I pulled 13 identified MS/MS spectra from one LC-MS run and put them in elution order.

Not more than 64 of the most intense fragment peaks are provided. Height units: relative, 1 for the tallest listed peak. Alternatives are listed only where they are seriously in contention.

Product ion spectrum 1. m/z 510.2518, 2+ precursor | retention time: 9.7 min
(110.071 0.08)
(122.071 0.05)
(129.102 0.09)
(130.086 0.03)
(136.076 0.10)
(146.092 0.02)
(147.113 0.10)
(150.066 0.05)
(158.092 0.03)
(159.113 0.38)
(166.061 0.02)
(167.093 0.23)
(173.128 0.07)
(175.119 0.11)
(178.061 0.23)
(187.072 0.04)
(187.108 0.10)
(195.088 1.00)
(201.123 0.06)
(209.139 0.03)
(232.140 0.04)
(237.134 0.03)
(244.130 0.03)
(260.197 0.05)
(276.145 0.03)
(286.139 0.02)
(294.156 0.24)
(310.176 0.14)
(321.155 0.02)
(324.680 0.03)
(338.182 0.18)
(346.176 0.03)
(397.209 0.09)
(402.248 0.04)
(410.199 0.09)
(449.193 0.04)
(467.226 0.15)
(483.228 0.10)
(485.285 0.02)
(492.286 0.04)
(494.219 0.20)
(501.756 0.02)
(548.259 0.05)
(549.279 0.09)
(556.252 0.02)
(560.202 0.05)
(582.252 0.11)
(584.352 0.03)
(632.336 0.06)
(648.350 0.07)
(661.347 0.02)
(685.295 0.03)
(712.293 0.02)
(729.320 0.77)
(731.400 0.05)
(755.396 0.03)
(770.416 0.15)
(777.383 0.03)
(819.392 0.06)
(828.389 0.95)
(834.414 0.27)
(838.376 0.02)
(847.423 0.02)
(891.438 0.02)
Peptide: EGATLVC[Carbamidomethyl]GGR, fairly confident
Modified residues: carbamidomethylation on C7
Chemical formula: C40H70N14O15S
Error: +2.4 ppm
Cleavages seen: 6 of 9
Residues the ladder does not order: E1-G2, A3-T4, C7-G8
Explained peaks:
158.092  y1-NH3
175.119  y1
187.072  b2
232.140  y2
449.193  y4
548.259  y5
661.347  y6

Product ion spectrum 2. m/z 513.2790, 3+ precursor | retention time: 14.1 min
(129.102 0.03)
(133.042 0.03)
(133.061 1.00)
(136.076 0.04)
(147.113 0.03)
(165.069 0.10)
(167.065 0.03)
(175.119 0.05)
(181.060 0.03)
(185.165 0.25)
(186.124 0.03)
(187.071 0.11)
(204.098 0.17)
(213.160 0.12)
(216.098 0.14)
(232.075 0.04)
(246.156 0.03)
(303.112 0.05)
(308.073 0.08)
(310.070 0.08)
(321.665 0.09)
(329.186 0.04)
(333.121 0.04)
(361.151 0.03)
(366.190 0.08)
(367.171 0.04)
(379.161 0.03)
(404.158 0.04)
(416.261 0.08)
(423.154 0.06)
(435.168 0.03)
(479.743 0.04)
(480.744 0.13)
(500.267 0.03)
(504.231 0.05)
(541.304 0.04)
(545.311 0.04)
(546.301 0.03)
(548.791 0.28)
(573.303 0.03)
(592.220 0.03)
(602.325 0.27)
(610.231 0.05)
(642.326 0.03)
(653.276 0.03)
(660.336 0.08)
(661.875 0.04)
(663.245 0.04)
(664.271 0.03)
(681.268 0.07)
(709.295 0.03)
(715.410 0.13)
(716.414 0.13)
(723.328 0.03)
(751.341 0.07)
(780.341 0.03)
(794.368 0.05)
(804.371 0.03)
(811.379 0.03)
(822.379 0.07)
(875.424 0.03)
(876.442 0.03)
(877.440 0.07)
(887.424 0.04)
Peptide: SQLLPSQDKPTAPR, fairly confident
Modified residues: none
Chemical formula: C66H112N20O22
Error: -7.0 ppm
Cleavages seen: 6 of 13
Residues the ladder does not order: S1-Q2, S6-K9, P10-P13
Explained peaks:
175.119  y1
216.098  b2
329.186  b3
500.267  y9^2
541.304  y5
548.791  y10^2
661.875  y12^2

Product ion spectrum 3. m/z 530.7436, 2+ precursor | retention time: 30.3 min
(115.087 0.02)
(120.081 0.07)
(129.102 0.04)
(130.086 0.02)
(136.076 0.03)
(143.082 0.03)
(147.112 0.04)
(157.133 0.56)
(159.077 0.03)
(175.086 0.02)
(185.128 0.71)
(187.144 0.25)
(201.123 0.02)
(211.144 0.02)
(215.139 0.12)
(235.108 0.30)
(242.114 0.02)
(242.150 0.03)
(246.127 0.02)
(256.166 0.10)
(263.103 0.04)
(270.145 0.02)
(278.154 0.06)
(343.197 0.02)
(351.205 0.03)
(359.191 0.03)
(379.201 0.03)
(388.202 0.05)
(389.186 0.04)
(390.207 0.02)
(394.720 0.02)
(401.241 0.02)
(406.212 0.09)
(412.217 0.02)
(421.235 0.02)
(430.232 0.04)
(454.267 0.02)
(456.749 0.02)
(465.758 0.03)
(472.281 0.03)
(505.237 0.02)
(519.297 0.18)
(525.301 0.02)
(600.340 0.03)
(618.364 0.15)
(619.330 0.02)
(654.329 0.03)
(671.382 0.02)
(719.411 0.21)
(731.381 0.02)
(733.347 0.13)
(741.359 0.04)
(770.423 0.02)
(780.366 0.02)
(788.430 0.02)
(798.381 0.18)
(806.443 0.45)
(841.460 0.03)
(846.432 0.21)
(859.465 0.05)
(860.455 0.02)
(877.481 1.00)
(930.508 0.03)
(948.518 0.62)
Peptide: DFGSFQTMK, fairly confident
Modified residues: none
Chemical formula: C47H69N11O15S
Error: +2.9 ppm
Cleavages seen: 6 of 8
Residues the ladder does not order: D1-F2, F5-Q6
Explained peaks:
120.081  Imm-F
129.102  y1-H2O
130.086  y1-NH3
147.112  y1
235.108  a2
263.103  b2
278.154  y2
379.201  y3
654.329  y5
741.359  y6
780.366  y7-H2O
798.381  y7
Another precursor seems to contribute: IAASTVLQMK, charge 2, m/z 531.30; its peaks: b2 185.128, b3 256.166, b4 343.197, y3 406.212, y4 519.297, y5 618.364, y6 719.411, y7 806.443, y8 877.481, y9 948.518

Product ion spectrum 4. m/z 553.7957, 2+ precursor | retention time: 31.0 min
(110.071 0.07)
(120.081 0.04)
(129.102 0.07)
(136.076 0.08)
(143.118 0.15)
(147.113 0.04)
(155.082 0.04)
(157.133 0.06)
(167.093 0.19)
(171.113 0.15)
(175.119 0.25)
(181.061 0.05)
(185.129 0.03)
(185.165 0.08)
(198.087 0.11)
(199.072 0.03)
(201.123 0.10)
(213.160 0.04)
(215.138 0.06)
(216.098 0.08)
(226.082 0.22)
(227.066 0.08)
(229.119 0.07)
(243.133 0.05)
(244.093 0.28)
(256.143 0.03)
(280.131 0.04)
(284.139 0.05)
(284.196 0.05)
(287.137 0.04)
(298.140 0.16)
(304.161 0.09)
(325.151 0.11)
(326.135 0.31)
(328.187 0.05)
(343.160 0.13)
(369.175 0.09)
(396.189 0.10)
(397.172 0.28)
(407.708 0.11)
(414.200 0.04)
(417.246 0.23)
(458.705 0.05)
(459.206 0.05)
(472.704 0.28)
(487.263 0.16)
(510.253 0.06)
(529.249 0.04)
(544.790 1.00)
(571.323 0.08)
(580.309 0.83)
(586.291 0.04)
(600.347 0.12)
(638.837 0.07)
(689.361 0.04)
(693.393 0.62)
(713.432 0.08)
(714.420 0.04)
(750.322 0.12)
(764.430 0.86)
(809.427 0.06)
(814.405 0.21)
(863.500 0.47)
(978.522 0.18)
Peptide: QDVALYIER, confident
Modified residues: none
Chemical formula: C49H79N13O16
Error: +0.1 ppm
Cleavages seen: 8 of 8
Residues the ladder does not order: none
Explained peaks:
136.076  Imm-Y
143.118  VA-CO internal
157.133  AL-CO internal
171.113  VA internal
175.119  y1
185.129  AL internal
215.138  IE-CO internal
216.098  a2
226.082  b2-H2O
227.066  b2-NH3
243.133  IE internal
244.093  b2
284.196  VAL internal
287.137  y2-NH3
304.161  y2
325.151  b3-H2O
326.135  b3-NH3
343.160  b3
396.189  b4-H2O
397.172  b4-NH3
414.200  b4
417.246  y3
510.253  b5-NH3
544.790  precursor-H2O^2
580.309  y4
693.393  y5
764.430  y6
863.500  y7
978.522  y8

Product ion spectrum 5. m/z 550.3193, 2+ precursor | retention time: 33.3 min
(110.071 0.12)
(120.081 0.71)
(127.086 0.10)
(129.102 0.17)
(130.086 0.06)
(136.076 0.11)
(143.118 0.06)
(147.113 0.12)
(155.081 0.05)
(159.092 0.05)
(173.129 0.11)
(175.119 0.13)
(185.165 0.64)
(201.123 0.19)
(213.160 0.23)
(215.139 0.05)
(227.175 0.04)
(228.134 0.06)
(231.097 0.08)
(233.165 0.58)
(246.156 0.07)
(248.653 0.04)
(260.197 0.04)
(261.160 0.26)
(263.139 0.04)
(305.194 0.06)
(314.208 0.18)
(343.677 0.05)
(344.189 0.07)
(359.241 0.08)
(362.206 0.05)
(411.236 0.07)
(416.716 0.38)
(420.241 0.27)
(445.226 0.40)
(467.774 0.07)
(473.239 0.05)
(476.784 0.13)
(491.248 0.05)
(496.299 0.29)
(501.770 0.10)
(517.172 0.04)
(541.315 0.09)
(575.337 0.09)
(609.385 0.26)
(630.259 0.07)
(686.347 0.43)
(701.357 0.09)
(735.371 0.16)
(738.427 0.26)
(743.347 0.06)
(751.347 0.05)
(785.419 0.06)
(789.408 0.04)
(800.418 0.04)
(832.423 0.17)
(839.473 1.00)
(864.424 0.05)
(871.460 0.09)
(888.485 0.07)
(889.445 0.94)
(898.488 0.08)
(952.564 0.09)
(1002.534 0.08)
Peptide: FLTEIHLAR, confident
Modified residues: none
Chemical formula: C51H82N14O13
Error: +5.0 ppm
Cleavages seen: 8 of 8
Residues the ladder does not order: none
Explained peaks:
110.071  Imm-H
120.081  Imm-F
175.119  y1
215.139  LT internal
231.097  TE internal
233.165  a2
246.156  y2
248.653  y4^2
261.160  b2
305.194  y5^2
359.241  y3
362.206  b3
411.236  y7-H2O^2
420.241  y7^2
467.774  y8-H2O^2
473.239  b4-H2O
476.784  y8^2
491.248  b4
496.299  y4
541.315  precursor-H2O^2
609.385  y5
738.427  y6
839.473  y7
952.564  y8

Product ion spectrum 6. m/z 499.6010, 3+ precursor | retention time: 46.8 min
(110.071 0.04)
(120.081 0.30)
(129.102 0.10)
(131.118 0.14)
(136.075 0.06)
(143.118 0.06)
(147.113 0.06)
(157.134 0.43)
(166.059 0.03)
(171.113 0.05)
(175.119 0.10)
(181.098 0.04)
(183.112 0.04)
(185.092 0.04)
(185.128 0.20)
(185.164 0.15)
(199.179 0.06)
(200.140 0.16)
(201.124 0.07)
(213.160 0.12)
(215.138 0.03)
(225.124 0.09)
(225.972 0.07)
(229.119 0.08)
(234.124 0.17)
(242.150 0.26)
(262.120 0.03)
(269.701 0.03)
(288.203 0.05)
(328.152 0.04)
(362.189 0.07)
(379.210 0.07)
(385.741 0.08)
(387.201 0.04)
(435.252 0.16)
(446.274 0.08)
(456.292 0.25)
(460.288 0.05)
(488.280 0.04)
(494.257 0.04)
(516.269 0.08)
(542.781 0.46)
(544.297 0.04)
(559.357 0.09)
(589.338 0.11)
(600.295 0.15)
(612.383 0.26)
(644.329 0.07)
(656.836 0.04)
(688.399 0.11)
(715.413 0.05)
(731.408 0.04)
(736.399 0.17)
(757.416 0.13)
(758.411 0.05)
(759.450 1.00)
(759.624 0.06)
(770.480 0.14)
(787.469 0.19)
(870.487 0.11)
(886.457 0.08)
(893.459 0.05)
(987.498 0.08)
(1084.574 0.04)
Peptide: ALLDPTELQHGFR, confident
Modified residues: none
Chemical formula: C67H105N19O20
Error: +1.9 ppm
Cleavages seen: 10 of 12
Residues the ladder does not order: A1-L2, G11-F12
Explained peaks:
110.071  Imm-H
120.081  Imm-F
157.134  a2
175.119  y1
185.128  b2
328.152  PTE internal
379.210  y3
494.257  y8^2
516.269  y4
542.781  y9^2
600.295  y10^2
644.329  y5
656.836  y11^2
757.416  y6
886.457  y7
987.498  y8

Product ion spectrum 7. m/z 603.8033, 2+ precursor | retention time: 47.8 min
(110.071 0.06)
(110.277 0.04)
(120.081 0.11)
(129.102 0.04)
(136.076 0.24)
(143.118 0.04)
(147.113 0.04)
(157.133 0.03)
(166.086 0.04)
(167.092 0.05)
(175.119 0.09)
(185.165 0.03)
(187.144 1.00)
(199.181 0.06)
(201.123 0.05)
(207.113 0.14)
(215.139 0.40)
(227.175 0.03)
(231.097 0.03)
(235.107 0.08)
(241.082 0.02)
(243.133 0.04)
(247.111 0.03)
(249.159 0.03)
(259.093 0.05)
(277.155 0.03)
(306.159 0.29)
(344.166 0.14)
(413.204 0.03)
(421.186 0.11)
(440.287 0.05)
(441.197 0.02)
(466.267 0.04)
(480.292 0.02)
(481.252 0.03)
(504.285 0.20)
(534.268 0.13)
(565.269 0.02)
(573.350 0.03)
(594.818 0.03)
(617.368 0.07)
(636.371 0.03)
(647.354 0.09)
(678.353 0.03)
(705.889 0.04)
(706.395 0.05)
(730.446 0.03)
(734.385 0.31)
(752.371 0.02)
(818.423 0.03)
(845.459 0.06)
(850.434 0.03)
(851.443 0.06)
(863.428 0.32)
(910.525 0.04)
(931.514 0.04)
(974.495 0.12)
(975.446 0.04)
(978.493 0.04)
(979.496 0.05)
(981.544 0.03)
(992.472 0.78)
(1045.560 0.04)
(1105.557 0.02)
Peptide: TLEESLLDMR, confident
Modified residues: none
Chemical formula: C50H87N13O19S
Error: -3.4 ppm
Cleavages seen: 9 of 9
Residues the ladder does not order: none
Explained peaks:
175.119  y1
187.144  a2
199.181  LL-CO internal
201.123  SL internal
215.139  b2
227.175  LL internal
231.097  EE-CO internal
241.082  EE-H2O internal
243.133  LE internal
259.093  EE internal
306.159  y2
421.186  y3
534.268  y4
647.354  y5
734.385  y6
863.428  y7
975.446  y8-NH3
992.472  y8
1105.557  y9

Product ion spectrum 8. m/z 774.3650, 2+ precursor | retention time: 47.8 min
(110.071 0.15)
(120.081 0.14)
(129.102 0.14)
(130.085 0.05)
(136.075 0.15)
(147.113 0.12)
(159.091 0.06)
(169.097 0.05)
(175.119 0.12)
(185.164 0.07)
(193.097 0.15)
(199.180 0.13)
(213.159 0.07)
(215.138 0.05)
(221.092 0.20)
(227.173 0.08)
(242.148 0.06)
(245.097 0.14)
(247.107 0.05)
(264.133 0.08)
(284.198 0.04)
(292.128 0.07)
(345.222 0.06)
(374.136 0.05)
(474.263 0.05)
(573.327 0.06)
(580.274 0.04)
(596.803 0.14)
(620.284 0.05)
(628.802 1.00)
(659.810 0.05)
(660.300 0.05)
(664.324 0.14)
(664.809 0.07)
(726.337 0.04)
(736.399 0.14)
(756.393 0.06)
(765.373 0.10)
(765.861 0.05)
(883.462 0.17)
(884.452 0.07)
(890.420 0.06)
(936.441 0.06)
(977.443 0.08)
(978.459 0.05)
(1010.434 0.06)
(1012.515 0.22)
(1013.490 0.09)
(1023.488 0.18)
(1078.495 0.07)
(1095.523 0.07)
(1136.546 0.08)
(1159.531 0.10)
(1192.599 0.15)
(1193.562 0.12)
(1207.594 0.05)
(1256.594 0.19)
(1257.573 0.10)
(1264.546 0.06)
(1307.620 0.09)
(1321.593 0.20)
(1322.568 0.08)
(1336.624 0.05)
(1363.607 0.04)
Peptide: GYAPM[Oxidation]EFYVEGLR, confident
Modified residues: oxidation on M5
Chemical formula: C71H102N16O21S
Error: +1.8 ppm
Cleavages seen: 10 of 12
Residues the ladder does not order: G1-Y2, G11-L12
Explained peaks:
120.081  Imm-F
136.075  Imm-Y
169.097  AP internal
175.119  y1
193.097  a2
221.092  b2
245.097  PM[Oxidation] internal
264.133  a3
292.128  b3
345.222  y3
374.136  PM[Oxidation]E internal
474.263  y4
573.327  y5
580.274  y9^2
596.803  y10-CH4SO^2
620.284  y10-NH3^2
628.802  y10^2
664.324  y11^2
736.399  y6
765.861  precursor-NH3^2
883.462  y7
1012.515  y8
1159.531  y9
1192.599  y10-CH4SO
1256.594  y10

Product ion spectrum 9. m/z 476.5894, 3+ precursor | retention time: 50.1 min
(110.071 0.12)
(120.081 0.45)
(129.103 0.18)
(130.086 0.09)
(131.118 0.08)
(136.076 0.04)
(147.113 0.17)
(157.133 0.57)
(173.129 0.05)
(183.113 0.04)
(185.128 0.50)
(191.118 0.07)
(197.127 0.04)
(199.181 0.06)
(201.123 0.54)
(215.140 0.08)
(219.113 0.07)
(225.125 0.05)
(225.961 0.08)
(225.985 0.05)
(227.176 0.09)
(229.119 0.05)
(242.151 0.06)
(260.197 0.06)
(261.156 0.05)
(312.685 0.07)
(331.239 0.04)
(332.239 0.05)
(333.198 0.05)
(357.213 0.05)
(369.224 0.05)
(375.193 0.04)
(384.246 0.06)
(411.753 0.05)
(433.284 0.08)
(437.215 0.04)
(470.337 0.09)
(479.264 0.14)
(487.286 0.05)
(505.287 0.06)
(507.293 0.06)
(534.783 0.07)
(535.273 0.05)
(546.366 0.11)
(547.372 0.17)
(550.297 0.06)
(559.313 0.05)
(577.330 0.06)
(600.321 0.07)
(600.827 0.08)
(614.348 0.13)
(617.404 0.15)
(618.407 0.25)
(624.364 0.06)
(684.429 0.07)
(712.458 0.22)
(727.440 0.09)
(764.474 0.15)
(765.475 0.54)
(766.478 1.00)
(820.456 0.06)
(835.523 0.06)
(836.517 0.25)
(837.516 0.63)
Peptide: DIIEHGIELFNK, fairly confident
Modified residues: none
Chemical formula: C65H102N16O20
Error: +0.5 ppm
Cleavages seen: 5 of 11
Residues the ladder does not order: D1-I2, I3-E4, G6-F10
Explained peaks:
110.071  Imm-H
120.081  Imm-F
129.103  y1-H2O
130.086  y1-NH3
147.113  y1
201.123  a2
229.119  b2
261.156  y2
437.215  IEHG internal
479.264  y8^2
534.783  y9-H2O^2
535.273  y9-NH3^2
600.321  y10^2
600.827  y10^2 M+1
820.456  y7

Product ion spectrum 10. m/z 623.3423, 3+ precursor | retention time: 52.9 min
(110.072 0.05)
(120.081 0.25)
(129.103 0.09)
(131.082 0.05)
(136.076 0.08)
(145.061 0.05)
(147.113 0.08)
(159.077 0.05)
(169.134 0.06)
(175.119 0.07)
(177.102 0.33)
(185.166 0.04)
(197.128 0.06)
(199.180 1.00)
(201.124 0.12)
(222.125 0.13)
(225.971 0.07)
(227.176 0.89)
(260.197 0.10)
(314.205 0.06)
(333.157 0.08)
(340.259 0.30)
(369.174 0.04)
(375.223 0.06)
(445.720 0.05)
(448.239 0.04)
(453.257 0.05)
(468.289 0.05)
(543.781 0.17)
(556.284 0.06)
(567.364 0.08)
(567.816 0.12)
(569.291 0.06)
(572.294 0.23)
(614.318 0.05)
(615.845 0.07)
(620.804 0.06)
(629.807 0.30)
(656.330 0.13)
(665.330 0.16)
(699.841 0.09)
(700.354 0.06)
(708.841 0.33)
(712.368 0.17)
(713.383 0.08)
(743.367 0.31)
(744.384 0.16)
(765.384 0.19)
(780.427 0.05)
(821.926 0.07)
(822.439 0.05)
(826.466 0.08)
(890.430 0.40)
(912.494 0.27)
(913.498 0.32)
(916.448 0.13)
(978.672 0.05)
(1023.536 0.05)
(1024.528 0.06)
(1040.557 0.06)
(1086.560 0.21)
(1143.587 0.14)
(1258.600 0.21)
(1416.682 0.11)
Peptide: LIIISANGPVFSSGHDLK, fairly confident
Modified residues: none
Chemical formula: C85H138N22O25
Error: -8.2 ppm
Cleavages seen: 10 of 17
Residues the ladder does not order: I4-N7, P9-V10, S13-H15
Explained peaks:
110.072  Imm-H
120.081  Imm-F
129.103  y1-H2O
131.082  SA-CO internal
145.061  SG internal
147.113  y1
159.077  SA internal
169.134  PV-CO internal
197.128  PV internal
199.180  a2
201.124  IS internal
227.176  b2
260.197  y2
314.205  IIS internal
340.259  b3
375.223  y3
445.720  y8^2
543.781  y10^2
572.294  y11^2
620.804  y12-NH3^2
656.330  y6
699.841  y14-NH3^2
743.367  y7
890.430  y8
1086.560  y10
1143.587  y11

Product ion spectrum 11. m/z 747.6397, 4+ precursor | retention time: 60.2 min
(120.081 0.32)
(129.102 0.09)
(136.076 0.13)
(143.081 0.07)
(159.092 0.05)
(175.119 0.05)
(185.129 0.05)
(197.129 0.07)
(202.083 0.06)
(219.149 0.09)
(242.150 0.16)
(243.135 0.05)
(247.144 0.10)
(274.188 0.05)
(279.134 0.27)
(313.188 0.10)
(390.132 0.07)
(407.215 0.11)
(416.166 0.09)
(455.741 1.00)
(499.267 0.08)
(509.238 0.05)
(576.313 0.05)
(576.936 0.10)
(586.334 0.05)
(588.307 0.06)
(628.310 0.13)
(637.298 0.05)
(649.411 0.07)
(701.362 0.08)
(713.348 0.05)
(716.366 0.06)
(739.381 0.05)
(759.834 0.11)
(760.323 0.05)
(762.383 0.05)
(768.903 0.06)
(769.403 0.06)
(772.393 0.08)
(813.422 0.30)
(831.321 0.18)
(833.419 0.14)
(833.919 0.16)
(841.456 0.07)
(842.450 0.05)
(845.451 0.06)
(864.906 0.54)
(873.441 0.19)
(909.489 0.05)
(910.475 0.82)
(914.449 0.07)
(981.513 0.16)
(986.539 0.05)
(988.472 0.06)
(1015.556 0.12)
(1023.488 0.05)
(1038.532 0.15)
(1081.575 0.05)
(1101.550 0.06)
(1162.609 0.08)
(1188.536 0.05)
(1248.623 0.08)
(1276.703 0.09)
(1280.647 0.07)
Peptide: AAVAWEPNKPLVMEEIEVAPPQANEVR, confident
Modified residues: none
Chemical formula: C133H211N35O41S
Error: +2.5 ppm
Cleavages seen: 15 of 26
Residues the ladder does not order: P7-V12, M13-E14, I16-V18, A23-E25
Explained peaks:
143.081  b2
159.092  Imm-W
175.119  y1
242.150  b3
243.135  EI internal
274.188  y2
313.188  b4
390.132  MEE internal
407.215  y7^2
455.741  y8^2
499.267  b5
588.307  y5
628.310  b6
637.298  PPQANE internal
716.366  y6
768.903  b14^2
769.403  b14^2 M+1
813.422  y7
833.419  b15^2
833.919  b15^2 M+1
910.475  y8
981.513  y9
1276.703  b12
Another precursor seems to contribute: VFFDITADGSPIGR, charge 2, m/z 747.88; its peaks: b2 247.144, b4 509.238, y6 586.334, y7 701.362, y8 772.393, y9 873.441, y11 1101.550, y12 1248.623

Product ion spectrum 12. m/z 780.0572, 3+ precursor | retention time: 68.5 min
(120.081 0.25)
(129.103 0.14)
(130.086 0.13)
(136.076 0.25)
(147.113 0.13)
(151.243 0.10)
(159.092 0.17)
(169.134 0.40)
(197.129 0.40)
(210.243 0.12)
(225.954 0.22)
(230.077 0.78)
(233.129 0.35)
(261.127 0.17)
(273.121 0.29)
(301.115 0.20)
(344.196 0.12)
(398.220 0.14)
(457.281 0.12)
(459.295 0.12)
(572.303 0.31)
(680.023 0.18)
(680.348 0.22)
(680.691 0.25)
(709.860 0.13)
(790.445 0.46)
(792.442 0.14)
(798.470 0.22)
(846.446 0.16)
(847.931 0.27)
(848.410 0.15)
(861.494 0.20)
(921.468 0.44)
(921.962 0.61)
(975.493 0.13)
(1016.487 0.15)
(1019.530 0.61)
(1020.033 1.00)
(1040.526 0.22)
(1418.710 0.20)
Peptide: DGGAPVFLYEYQHAPSFLQAK, fairly confident
Modified residues: none
Chemical formula: C110H156N26O31
Error: +2.9 ppm
Cleavages seen: 9 of 20
Residues the ladder does not order: D1-G3, P5-V6, L8-Y9, E10-H13, P15-F17, L18-A20
Explained peaks:
120.081  Imm-F
129.103  y1-H2O
130.086  y1-NH3
136.076  Imm-Y
147.113  y1
230.077  b3
273.121  a4
301.115  b4
344.196  PVF internal
457.281  PVFL internal
459.295  y4
709.860  y12^2
790.445  y7
847.931  y14^2
861.494  y8
921.468  y15^2
921.962  y15^2 M+1
1019.530  y17^2
1020.033  y17^2 M+1
1418.710  y12

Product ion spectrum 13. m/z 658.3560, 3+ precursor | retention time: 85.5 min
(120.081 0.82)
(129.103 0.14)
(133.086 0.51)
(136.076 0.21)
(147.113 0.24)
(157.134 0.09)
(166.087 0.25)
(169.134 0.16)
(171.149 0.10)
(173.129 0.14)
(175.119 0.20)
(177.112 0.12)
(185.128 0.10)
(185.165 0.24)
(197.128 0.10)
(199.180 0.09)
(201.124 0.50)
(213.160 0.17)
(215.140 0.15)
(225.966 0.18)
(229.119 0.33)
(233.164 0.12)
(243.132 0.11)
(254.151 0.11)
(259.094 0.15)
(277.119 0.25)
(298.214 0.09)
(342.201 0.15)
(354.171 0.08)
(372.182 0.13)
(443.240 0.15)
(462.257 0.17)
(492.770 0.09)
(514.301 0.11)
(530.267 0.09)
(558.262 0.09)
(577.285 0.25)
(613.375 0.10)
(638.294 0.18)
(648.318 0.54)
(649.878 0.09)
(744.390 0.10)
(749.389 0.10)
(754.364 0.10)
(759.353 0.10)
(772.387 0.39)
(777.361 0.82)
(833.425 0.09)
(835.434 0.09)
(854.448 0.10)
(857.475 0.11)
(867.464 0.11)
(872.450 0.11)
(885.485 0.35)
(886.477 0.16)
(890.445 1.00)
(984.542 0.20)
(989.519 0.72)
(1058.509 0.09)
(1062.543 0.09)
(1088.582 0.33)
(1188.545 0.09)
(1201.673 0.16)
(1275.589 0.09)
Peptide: EEIFGPVLVVLEADSLDK, confident
Modified residues: none
Chemical formula: C90H145N19O30
Error: +2.9 ppm
Cleavages seen: 11 of 17
Residues the ladder does not order: F4-V7, S15-D17
Explained peaks:
120.081  Imm-F
129.103  y1-H2O
147.113  y1
169.134  PV-CO internal
173.129  SL-CO internal
185.165  VL-CO internal
197.128  PV internal
201.124  SL internal
213.160  VL internal
215.140  EI-CO internal
229.119  LD internal
243.132  EI internal
254.151  GPV internal
259.094  b2
342.201  VLE internal
354.171  b3-H2O
372.182  b3
462.257  y4
558.262  b5-H2O
577.285  y5
648.318  y6
744.390  a7
759.353  y7-H2O
772.387  b7
777.361  y7
857.475  a8
867.464  b8-H2O
872.450  y8-H2O
885.485  b8
890.445  y8
984.542  b9
989.519  y9
1088.582  y10
1201.673  y11

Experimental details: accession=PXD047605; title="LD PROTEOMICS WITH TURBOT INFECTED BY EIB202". The sample is from Scophthalmus maximus. Sample details: material: liver lipid droplets; time: 48 hours post-injection; treatment: PBS injection (control). The digesting enzyme was trypsin. MS instrument: Q Exactive HF | fragmentation: HCD.